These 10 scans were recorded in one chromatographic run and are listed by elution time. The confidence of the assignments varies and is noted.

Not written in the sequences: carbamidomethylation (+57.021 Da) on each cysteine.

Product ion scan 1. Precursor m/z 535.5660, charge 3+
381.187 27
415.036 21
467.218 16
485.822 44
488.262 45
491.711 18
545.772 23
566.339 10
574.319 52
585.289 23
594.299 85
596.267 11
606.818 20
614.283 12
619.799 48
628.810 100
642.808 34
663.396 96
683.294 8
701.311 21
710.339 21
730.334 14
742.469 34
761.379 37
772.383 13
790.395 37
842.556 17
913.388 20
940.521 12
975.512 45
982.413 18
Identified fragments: {"574.32": "y5", "790.40": "y7", "975.51": "y9", "488.26": "y9 2+", "545.77": "y10 2+", "594.30": "y11 2+", "772.38": "y7-H2O", "585.29": "y11-H2O 2+", "628.81": "y12-H3PO4 2+", "710.34": "y13-H3PO4 2+", "614.28": "int PDGKES"}
ID: SYS[Phospho]PDGKESPSDKK (98%)
Calculated monoisotopic mass: 1603.6767 Da; Precursor mass error: -0.3 ppm; Source protein: Matrin-3 (MATR3, P43243); Protein positions: 596-609

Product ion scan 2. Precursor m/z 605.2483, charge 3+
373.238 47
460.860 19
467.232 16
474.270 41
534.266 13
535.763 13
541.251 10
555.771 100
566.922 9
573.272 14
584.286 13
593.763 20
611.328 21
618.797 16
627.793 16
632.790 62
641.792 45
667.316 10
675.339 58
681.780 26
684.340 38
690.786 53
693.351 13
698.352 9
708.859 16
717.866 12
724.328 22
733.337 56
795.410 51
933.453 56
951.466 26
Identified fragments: {"474.27": "y4", "611.33": "y5", "698.35": "y6", "795.41": "y7", "593.76": "y10 2+", "951.47": "y9-H3PO4", "733.34": "y13-H3PO4 2+", "667.32": "b6-H3PO4"}
ID: SYIS[Phospho]PHSS[Phospho]PSHTPTR (75%); SYIS[Phospho]PHS[Phospho]SPSHTPTR (10%); S[Phospho]YISPHSS[Phospho]PSHTPTR (10%)
The doubt is over which residue is modified.
Source protein: Autophagy-related protein 2 homolog B (ATG2B, Q96BY7); Protein positions: 1576-1590

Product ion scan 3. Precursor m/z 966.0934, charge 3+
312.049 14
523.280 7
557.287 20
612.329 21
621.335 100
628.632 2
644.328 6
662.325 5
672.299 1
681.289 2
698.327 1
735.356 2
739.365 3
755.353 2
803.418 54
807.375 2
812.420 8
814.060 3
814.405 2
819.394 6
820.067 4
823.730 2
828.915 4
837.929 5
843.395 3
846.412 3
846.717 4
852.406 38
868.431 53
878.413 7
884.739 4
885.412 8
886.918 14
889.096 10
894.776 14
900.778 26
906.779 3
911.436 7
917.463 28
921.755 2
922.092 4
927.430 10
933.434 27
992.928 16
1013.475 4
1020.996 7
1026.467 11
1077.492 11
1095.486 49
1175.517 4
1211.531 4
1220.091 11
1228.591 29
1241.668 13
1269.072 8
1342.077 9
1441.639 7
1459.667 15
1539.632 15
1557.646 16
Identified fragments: {"523.28": "y5", "735.36": "y7", "1241.67": "y11", "621.34": "y11 2+", "755.35": "y13 2+", "852.41": "y15 2+", "1175.52": "y20 2+", "911.44": "b8", "1026.47": "b9", "612.33": "y11-H2O 2+", "803.42": "y15-H3PO4 2+", "843.40": "y15-H2O 2+", "886.92": "y16-H3PO4 2+", "1095.49": "b10-H3PO4", "1557.65": "b14-H3PO4", "933.43": "precursor-H3PO4 3+"}
ID: MITNSLNHDS[Phospho]PPST[Phospho]PPRRPDTSTSK (65%); MITNSLNHDS[Phospho]PPS[Phospho]TPPRRPDTSTSK (20%)
The doubt is over which residue is modified.
Source protein: Uncharacterized protein C19orf47 (C19orf47, Q8N9M1); Protein positions: 142-166

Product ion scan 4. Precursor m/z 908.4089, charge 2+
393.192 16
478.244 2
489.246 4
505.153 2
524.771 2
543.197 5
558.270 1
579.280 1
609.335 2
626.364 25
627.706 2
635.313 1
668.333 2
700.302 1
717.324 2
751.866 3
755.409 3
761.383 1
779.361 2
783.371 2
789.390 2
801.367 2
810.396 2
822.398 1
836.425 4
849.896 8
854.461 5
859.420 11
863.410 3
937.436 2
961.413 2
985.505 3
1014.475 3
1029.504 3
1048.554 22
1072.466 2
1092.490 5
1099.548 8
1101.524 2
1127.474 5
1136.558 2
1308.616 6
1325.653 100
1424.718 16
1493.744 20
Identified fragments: {"626.36": "y6", "755.41": "y7", "854.46": "y8", "985.51": "y9", "1099.55": "y10", "1325.65": "y12", "1424.72": "y13", "609.34": "y6-NH3", "1308.62": "y12-NH3", "1493.74": "y14-H2O", "393.19": "b4-H3PO4", "1092.49": "b10-H3PO4", "859.42": "precursor-H3PO4 2+"}
ID: S[Phospho]HSVPENMVEPPLSGR (60%); SHS[Phospho]VPENMVEPPLSGR (30%)
The doubt is over which residue is modified.
Source protein: Pleckstrin homology domain-containing family G member 3 (PLEKHG3, A1L390); Protein positions: 1079-1094

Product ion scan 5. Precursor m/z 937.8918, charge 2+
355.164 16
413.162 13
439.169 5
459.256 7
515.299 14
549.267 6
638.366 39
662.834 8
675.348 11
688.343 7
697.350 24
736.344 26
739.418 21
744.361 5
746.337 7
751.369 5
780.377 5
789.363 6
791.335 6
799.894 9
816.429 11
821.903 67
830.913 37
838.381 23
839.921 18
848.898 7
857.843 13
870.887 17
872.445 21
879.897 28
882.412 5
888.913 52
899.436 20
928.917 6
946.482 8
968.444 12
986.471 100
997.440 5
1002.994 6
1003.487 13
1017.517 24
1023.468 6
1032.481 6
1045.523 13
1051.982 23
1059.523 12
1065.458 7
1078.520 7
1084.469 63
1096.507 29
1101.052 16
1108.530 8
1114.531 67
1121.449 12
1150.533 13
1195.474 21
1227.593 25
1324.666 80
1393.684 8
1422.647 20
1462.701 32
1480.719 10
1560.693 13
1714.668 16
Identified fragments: {"439.17": "y3", "736.34": "y6", "1084.47": "y9", "1422.65": "y12", "791.34": "b7", "638.37": "y6-H3PO4", "739.42": "y7-H3PO4", "899.44": "y8-H3PO4", "986.47": "y9-H3PO4", "1114.53": "y10-H3PO4", "1195.47": "y10-NH3", "1227.59": "y11-H3PO4", "1324.67": "y12-H3PO4", "662.83": "y12-H3PO4 2+", "746.34": "y13-H3PO4 2+", "838.38": "y15-H3PO4 2+", "355.16": "b4-H3PO4", "780.38": "b8-H3PO4", "1121.45": "b10-H2O", "888.91": "precursor-H3PO4 2+"}
ID: TPSS[Phospho]PLQSCTPSLS[Phospho]PR (90%)
Calculated monoisotopic mass: 1873.7682 Da; Precursor mass error: +0.4 ppm; Source protein: Adrenocortical dysplasia protein homolog (ACD, Q96AP0); Protein positions: 336-351

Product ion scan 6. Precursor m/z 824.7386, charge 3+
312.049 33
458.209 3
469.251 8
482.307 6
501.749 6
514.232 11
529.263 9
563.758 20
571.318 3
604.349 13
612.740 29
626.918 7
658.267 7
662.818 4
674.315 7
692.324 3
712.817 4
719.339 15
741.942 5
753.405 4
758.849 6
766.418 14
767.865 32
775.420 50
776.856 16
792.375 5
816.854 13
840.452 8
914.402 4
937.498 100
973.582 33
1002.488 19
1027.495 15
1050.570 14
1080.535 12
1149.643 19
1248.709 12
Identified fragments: {"753.41": "y7", "840.45": "y8", "937.50": "y9", "469.25": "y9 2+", "1050.57": "y10", "1149.64": "y11", "1248.71": "y12", "612.74": "b11 2+", "766.42": "y15-NH3 2+", "658.27": "b6-H3PO4", "563.76": "b11-H3PO4 2+", "662.82": "b13-H3PO4 2+"}
ID: S[Phospho]PRPAS[Phospho]PASNVVVLPSGSTVYVK (80%); S[Phospho]PRPASPAS[Phospho]NVVVLPSGSTVYVK (5%)
The doubt is over which residue is modified.
Source protein: BRCA2-interacting transcriptional repressor EMSY (EMSY, Q7Z589); Protein positions: 168-190

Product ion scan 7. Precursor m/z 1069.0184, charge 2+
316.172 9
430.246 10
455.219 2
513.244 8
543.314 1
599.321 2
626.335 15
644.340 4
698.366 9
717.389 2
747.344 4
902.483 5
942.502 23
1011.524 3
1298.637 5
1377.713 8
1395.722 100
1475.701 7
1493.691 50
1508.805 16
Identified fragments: {"430.25": "y4", "543.31": "y5", "717.39": "y7", "942.50": "y9", "1493.69": "y14", "747.34": "y14 2+", "644.34": "b7", "1011.52": "y10-H3PO4", "1395.72": "y14-H3PO4", "1475.70": "y14-H2O", "698.37": "y14-H3PO4 2+", "1508.81": "y15-H3PO4", "513.24": "b6-H2O", "626.34": "b7-H2O"}
ID: GGTPAFLPSSLS[Phospho]PQSSLPASR (85%)
Calculated monoisotopic mass: 2136.0252 Da; Precursor mass error: -1.4 ppm; Source protein: PDZ and LIM domain protein 2 (PDLIM2, Q96JY6); Protein positions: 255-275

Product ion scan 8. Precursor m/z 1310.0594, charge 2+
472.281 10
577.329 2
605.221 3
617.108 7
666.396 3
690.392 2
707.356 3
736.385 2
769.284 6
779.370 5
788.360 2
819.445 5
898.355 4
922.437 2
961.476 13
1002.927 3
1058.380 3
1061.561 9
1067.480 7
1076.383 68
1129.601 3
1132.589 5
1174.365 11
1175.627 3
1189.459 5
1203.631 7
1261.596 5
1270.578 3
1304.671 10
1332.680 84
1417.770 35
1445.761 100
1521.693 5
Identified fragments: {"1174.37": "y10", "690.39": "b6", "819.45": "b7", "1061.56": "b9", "1132.59": "b10", "1203.63": "b11", "1332.68": "b12", "1445.76": "b13", "605.22": "y5-H3PO4", "1076.38": "y10-H3PO4", "1189.46": "y11-H3PO4", "1417.77": "a13"}
ID: RFLSSVELEAAELPGSDDLS[Phospho]DEC (60%); RFLSSVELEAAELPGS[Phospho]DDLSDEC (30%)
The doubt is over which residue is modified.
Source protein: Refilin-B (RFLNB, Q8N5W9); Protein positions: 192-214

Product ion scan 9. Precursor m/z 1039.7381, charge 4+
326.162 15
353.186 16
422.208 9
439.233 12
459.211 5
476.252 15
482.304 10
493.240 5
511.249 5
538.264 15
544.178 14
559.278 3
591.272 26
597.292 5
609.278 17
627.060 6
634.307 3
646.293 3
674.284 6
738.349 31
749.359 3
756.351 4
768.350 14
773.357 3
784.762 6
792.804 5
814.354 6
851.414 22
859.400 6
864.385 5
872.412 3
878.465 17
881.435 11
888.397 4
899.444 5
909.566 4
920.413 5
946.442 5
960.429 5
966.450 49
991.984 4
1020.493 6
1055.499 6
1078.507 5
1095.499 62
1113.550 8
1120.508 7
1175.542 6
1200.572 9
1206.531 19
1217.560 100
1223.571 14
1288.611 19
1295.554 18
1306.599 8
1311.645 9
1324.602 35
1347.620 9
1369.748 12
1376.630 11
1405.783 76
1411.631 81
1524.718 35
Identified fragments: {"476.25": "y4", "591.27": "y5", "738.35": "y6", "851.41": "y7", "966.45": "y8", "1095.50": "y9", "1223.57": "y10", "1324.60": "y11", "1411.63": "y12", "1524.72": "y13", "1306.60": "y22 2+", "899.44": "b8", "459.21": "y4-NH3", "1206.53": "y10-NH3", "353.19": "b3-H2O", "511.25": "b5-H2O", "768.35": "b7-H2O", "881.44": "b8-H2O", "991.98": "b18-H3PO4 2+"}
ID: EQLSAQELMESGLQIQKS[Phospho]PEPEVLSTQEDLFDQSNK (75%); EQLSAQELMES[Phospho]GLQIQKSPEPEVLSTQEDLFDQSNK (10%)
The doubt is over which residue is modified.
Source protein: TP53-binding protein 1 (TP53BP1, Q12888); Protein positions: 277-312

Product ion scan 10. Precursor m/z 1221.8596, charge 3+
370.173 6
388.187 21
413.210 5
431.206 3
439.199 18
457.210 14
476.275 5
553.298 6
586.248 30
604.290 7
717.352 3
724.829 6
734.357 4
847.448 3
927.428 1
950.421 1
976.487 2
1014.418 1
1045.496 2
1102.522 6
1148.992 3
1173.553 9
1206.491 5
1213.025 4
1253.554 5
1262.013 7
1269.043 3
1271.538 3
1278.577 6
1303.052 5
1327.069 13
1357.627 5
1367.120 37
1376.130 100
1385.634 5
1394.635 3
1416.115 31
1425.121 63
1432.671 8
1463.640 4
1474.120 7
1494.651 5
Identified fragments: {"476.28": "y4", "734.36": "y6", "847.45": "y7", "976.49": "y8", "1271.54": "y11", "1474.12": "y26 2+", "388.19": "b3", "717.35": "b6", "1045.50": "y9-H3PO4", "1102.52": "y10-H3PO4", "1173.55": "y11-H3PO4", "1253.55": "y11-H2O", "1148.99": "y21-H3PO4 2+", "1206.49": "y22-H3PO4 2+", "1327.07": "y24-H3PO4 2+", "1425.12": "y26-H3PO4 2+", "457.21": "b4-H2O", "586.25": "b5-H2O", "553.30": "int PVLQD"}
ID: [Acetyl]-MITSELPVLQDS[Phospho]TNETTAHSDAGS[Phospho]ELEETEVK (30%); [Acetyl]-MITSELPVLQDSTNETT[Phospho]AHSDAGS[Phospho]ELEETEVK (15%); [Acetyl]-MITSELPVLQDSTNETTAHS[Phospho]DAGS[Phospho]ELEETEVK (15%); [Acetyl]-MITSELPVLQDSTNET[Phospho]TAHSDAGS[Phospho]ELEETEVK (15%)
The doubt is over which residue is modified.

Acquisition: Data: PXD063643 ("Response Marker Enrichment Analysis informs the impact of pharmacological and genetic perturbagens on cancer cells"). Sample source (organism): Homo sapiens. This study builds and validates an enrichment method, Response Marker Enrichment Analysis, for inferring the effects of drugs on cancer cells from proteomics data. In this phosphoproteomics set, three acute myeloid leukaemia cell lines (P31/FUJ, MV4-11, HL-60) were treated with cytarabine for 2, 6 or 24 hours or left as controls, in triplicate, to build compound activity marker signatures. Recorded for this sample: strain: P31/FUJ; material: acute myeloid leukaemia cell line cells; health: acute myeloid leukaemia; treatment: cytarabine; dose: 2 µM; time: 24 h; extract: phosphopeptide enrichment (TiO2). Proteins were subjected to digestion with trypsin. Instrument used: Q Exactive.